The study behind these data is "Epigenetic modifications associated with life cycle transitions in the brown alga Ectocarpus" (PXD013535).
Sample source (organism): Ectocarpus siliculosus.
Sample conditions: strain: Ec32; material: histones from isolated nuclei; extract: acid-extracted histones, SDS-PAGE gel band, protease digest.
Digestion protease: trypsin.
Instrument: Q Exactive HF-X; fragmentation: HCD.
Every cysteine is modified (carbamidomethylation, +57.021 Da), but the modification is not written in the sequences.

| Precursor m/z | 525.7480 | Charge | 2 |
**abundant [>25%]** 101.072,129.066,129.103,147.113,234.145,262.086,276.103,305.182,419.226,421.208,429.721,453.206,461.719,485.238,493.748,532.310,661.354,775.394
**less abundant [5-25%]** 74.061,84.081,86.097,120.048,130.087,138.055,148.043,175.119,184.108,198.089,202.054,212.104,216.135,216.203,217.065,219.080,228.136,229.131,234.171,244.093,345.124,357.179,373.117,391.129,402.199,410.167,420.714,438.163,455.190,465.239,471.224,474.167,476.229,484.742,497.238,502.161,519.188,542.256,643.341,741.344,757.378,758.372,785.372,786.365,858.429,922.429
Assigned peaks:
mz,ion
147.113,y1 +K
234.145,y2 +S
305.182,y3 +A
419.226,y4 +N
532.310,y5 +I
661.354,y6 +E
775.394,y7 +N
922.429,y8 +M(+15.99)
461.719,y8++
497.238,y9++ +A
129.066,b2 +GA
276.103,b3 +M(+15.99)
519.188,b5 +NE
129.103,y1-H2O
130.087,y1-NH3
216.135,y2-H2O
402.199,y4-NH3
643.341,y6-H2O
757.378,y7-H2O
758.372,y7-NH3
858.429,y8-CH4SO
429.721,y8-CH4SO++
453.206,y8-NH3++
465.239,y9-CH4SO++
212.104,b3-CH4SO
373.117,b4-NH3
455.190,b5-CH4SO
502.161,b5-NH3
101.072,a2
493.748,precursor-CH4SO++
219.080,int. AM(+15.99)
228.136,int. IN
244.093,int. NE
262.086,int. M(+15.99)N
357.179,int. NEI
391.129,int. M(+15.99)NE
84.081,imm(K-NH3)
86.097,imm(L/I)
Hits:
1. GAM(+15.99)NEINASK, confident
Modified residues: oxidation on M3; Molecular formula: C41H71N13O17S; Theoretical neutral mass: 1049.4812 Da; Explained intensity: 80%; Bond coverage: 9 of 9; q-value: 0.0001; Organism: Ectocarpus siliculosus; Observed mass: 1049.481 Da